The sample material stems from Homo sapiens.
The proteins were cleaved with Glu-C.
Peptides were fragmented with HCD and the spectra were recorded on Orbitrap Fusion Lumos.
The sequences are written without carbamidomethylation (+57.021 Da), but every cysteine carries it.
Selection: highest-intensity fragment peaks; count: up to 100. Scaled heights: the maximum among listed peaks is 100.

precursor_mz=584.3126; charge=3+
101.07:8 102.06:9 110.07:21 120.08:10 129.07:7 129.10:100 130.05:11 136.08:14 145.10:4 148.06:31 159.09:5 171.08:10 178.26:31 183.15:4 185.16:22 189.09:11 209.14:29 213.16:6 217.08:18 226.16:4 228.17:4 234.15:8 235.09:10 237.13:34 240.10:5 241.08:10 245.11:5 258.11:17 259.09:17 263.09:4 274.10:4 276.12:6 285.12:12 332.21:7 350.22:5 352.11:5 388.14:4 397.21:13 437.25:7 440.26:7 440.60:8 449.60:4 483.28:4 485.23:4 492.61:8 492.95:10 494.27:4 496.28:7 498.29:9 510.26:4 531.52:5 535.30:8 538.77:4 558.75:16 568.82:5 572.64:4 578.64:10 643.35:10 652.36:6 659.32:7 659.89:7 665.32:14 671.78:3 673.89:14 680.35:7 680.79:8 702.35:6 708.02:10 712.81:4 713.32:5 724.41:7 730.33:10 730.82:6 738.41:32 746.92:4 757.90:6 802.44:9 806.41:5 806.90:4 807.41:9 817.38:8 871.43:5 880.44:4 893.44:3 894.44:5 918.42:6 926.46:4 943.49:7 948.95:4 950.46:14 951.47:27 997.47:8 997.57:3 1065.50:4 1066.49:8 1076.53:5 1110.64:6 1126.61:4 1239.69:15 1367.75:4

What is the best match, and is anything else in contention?
HVLSGWKARTPLEQE
Confidence: 99%
Next best: none in contention

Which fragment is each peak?
237.13 b2
738.41 b13^2+
148.06 y1
209.14 a2
110.07 imm(H)
259.09 y2-17
258.11 y2-18
673.89 b12^2+
130.05 y1-18
578.64 parent-17^3+
802.44 b14^2+
102.06 imm(E)
101.07 imm(Q)
437.25 b4
943.49 y8
332.21 b3-18
680.35 b6
757.90 y13^2+
276.12 y2
652.36 a6
350.22 b3
568.82 b10^2+
159.09 imm(W)
926.46 y8-17
494.27 b5
388.14 y3-17

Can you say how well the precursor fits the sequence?
Error in ppm: -0.1 (calculated m/z 584.3127).